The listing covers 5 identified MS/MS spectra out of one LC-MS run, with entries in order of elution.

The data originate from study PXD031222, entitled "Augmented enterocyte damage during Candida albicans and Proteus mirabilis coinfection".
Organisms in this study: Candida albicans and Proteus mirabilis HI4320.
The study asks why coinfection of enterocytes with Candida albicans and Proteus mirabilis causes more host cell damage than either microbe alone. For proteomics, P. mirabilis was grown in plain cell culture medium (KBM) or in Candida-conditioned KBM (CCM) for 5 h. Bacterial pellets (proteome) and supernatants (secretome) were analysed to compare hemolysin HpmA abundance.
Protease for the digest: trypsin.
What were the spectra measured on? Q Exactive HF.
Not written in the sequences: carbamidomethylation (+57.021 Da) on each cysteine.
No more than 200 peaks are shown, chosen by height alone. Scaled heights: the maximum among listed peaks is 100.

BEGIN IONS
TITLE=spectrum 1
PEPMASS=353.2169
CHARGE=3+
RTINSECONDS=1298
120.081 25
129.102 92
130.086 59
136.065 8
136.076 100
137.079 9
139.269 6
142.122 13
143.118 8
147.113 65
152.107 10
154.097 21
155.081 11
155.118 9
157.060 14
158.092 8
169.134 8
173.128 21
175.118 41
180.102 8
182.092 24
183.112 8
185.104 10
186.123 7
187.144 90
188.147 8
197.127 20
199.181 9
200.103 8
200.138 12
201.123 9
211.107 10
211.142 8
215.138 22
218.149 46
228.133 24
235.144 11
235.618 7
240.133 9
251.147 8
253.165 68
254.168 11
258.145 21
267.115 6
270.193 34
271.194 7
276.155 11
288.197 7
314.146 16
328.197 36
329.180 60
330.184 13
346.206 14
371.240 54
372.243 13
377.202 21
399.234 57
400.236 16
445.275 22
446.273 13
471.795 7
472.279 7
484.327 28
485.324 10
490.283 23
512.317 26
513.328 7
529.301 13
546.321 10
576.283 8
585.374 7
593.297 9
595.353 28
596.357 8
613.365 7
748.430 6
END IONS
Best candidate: IRELTVQAK
Probability: 0.99
Ion assignments: 129.102 y1-H2O | 253.165 b2-NH3 | 147.113 y1 | 329.180 y3-NH3 | 130.086 y1-NH3 | 399.234 b3 | 371.240 a3 | 218.149 y2 | 328.197 y3-H2O | 270.193 b2 | 595.353 b5-H2O | 512.317 b4 | 445.275 y4 | 400.236 b3 M+1 | 346.206 y3 | 372.243 a3 M+1 | 529.301 y5-NH3 | 330.184 y3-NH3 M+1 | 200.138 y2-H2O | 254.168 b2-NH3 M+1 | 546.321 y5 | 201.123 y2-NH3 | 596.357 b5-H2O M+1 | 613.365 b5 | 271.194 b2 M+1 | 585.374 a5

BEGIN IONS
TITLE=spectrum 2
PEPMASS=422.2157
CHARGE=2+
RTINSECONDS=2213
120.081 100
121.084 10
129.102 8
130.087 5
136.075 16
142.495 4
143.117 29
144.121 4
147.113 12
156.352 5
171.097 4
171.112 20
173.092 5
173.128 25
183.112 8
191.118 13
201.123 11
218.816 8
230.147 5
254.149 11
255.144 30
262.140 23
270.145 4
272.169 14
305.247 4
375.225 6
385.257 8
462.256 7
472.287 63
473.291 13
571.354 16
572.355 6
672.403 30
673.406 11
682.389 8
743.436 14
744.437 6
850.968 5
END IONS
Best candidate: FAYSIDK
Probability: 0.95
Ion assignments: 120.081 immonium F | 262.140 y2 | 136.075 immonium Y | 191.118 a2 | 147.113 y1 | 121.084 immonium F M+1 | 129.102 y1-H2O | 462.256 y4 | 375.225 y3 | 130.087 y1-NH3
Likely interfering peptide: VATVSLPR, 2+, precursor 421.76. Ions: 171.112 b2 | 272.169 y2 | 385.257 y3 | 472.287 y4 | 571.354 y5 | 672.403 y6 | 743.436 y7

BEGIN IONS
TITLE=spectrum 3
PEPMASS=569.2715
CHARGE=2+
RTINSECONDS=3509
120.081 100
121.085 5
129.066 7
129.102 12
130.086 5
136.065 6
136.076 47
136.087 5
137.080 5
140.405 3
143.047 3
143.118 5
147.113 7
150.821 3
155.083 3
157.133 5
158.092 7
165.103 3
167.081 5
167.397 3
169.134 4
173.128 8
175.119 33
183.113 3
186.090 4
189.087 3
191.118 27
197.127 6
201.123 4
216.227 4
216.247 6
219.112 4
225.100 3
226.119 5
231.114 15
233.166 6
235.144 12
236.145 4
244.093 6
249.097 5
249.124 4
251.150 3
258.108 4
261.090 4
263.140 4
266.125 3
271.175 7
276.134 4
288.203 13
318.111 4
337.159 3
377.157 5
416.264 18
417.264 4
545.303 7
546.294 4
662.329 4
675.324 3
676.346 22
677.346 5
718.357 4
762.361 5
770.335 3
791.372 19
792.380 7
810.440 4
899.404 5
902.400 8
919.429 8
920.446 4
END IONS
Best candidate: AFQDMEGALR
Probability: 0.99
Ion assignments: 120.081 immonium F | 175.119 y1 | 191.118 a2 | 676.346 y6 | 791.372 y7 | 416.264 y4 | 288.203 y2 | 902.400 y8-NH3 | 919.429 y8 | 271.175 y2-NH3 | 792.380 y7 M+1 | 158.092 y1-NH3 | 129.066 int(GA) | 545.303 y5 | 244.093 int(QD) | 677.346 y6 M+1 | 121.085 immonium F M+1 | 258.108 int(EGA) | 417.264 y4 M+1 | 219.112 b2 | 318.111 int(MEG) | 261.090 int(ME) | 276.134 int(FQ)

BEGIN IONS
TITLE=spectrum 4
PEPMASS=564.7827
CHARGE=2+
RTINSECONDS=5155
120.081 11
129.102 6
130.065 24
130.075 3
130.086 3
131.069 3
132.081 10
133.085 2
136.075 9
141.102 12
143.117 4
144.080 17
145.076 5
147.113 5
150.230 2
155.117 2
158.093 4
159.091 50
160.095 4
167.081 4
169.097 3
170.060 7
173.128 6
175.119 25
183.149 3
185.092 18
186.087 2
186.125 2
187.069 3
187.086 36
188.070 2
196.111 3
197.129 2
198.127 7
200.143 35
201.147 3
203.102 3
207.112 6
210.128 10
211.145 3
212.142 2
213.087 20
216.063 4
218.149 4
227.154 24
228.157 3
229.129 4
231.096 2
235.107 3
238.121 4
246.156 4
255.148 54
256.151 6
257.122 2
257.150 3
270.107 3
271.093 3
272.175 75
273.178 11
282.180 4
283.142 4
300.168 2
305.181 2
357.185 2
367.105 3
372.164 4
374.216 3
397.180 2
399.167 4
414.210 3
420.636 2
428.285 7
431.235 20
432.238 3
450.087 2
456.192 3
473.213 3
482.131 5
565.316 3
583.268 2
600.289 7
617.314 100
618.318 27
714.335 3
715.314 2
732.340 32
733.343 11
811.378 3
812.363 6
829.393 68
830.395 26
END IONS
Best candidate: WIPDWGQAR
Probability: 0.99
Ion assignments: 617.314 y5 | 272.175 a2 | 829.393 y7 | 159.091 immonium W | 732.340 y6 | 618.318 y5 M+1 | 830.395 y7 M+1 | 175.119 y1 | 431.235 y4 | 213.087 int(PD) | 185.092 int(PD-CO) | 733.343 y6 M+1 | 273.178 a2 M+1 | 600.289 y5-NH3 | 812.363 y7-NH3 | 246.156 y2 | 158.093 y1-NH3 | 160.095 immonium W M+1 | 372.164 int(WGQ) | 229.129 y2-NH3 | 399.167 int(PDW) | 432.238 y4 M+1 | 211.145 int(IP) | 414.210 y4-NH3 | 183.149 int(IP-CO) | 374.216 y3 | 811.378 y7-H2O | 714.335 y6-H2O | 186.087 int(GQ) | 715.314 y6-NH3 | 300.168 b2 | 257.122 int(GQA) | 357.185 y3-NH3

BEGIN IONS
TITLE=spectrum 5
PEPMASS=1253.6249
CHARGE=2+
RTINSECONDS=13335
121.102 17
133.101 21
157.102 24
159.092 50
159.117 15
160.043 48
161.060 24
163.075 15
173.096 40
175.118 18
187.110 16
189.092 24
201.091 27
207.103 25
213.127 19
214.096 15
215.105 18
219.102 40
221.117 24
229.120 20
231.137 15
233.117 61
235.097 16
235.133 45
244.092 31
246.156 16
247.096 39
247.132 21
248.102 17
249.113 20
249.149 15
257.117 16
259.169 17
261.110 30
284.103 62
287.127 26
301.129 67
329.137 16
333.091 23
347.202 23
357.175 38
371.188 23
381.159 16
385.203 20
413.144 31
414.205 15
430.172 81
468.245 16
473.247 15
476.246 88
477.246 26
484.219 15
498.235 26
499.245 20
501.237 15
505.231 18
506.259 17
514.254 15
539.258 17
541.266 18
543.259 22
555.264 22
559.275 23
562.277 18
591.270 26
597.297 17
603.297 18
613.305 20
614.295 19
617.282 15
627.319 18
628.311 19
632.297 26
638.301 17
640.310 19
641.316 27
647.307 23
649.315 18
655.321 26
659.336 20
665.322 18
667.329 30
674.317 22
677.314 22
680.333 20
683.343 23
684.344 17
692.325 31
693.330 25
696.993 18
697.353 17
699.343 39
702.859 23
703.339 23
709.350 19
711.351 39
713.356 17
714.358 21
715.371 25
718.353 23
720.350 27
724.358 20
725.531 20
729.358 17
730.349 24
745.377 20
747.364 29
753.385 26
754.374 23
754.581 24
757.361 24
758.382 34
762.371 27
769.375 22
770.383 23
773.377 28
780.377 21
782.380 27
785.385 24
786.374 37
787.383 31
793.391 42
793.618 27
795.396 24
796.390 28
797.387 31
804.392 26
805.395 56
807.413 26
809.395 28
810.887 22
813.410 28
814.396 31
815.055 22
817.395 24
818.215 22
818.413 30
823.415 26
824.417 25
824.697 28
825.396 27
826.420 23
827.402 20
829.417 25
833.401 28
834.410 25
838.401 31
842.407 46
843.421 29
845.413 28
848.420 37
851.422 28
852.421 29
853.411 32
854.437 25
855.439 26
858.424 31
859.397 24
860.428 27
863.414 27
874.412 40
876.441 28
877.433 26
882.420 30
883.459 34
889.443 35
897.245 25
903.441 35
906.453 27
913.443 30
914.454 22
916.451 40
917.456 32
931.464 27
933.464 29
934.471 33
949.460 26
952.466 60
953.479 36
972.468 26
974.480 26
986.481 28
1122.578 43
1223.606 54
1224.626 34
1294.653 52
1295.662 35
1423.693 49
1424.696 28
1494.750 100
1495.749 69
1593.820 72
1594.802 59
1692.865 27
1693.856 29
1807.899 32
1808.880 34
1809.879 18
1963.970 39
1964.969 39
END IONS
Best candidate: WNEIGVDVVAEATGLFLTDETAR
Probability: 0.99
Ion assignments: 1494.750 y14 | 476.246 y4 | 430.172 b3 | 1593.820 y15 | 1495.749 y14 M+1 | 301.129 b2 | 284.103 b2-NH3 | 952.466 y8 | 805.395 y7 | 1223.606 y11 | 1294.653 y12 | 159.092 immonium W | 1423.693 y13 | 1122.578 y10 | 699.343 b6 | 1964.969 y19 M+1 | 1963.970 y19 | 357.175 int(NEI) | 1295.662 y12 M+1 | 934.471 y8-H2O | 1807.899 y17 | 692.325 y6 | 413.144 b3-NH3 | 913.443 b8 | 1693.856 y16 M+1 | 1424.696 y13 M+1 | 1692.865 y16 | 477.246 y4 M+1 | 591.270 y5 | 693.330 y6 M+1 | 347.202 y3 | 703.339 y13-H2O++ | 914.454 b8 M+1 | 674.317 y6-H2O | 543.259 b4 | 385.203 int(IGVD) | 175.118 y1 | 603.297 y11-H2O++ | 246.156 y2